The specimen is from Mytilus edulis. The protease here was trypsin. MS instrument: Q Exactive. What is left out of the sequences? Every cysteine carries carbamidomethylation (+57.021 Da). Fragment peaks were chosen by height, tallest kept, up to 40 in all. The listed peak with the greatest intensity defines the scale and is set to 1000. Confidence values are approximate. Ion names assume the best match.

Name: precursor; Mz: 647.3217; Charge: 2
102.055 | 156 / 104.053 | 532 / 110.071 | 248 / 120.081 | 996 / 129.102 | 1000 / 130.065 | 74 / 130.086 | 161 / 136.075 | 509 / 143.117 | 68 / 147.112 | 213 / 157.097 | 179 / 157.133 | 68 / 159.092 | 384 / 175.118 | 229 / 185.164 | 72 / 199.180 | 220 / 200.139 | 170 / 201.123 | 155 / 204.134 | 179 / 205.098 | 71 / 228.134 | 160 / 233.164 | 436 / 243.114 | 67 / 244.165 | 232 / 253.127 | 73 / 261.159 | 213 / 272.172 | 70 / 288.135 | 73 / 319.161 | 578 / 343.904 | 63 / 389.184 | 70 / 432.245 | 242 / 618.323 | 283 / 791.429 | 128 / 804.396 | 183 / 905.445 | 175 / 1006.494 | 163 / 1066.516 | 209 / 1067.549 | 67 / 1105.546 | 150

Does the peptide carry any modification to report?
Yes; deamidation on N9.

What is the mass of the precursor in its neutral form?
The m/z less the proton mass (1.00728), all multiplied by 2, is 1292.629 Da.

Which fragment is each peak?
y1 +K (147.112), y2 +G (204.134), y3 +N[Deamidated] (319.161), y4 +I (432.245), y5 +W (618.323), y6 +W (804.396), y7 +T (905.445), y8 +T (1006.494), b2 +GV (157.097), b3 +M (288.135), b4 +T (389.184), y1-NH3 (130.086), a2 (129.102), immonium M (104.053), immonium W (159.092)

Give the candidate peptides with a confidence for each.
GVMTTWWIN[Deamidated]GK
Assignment confidence: 0.99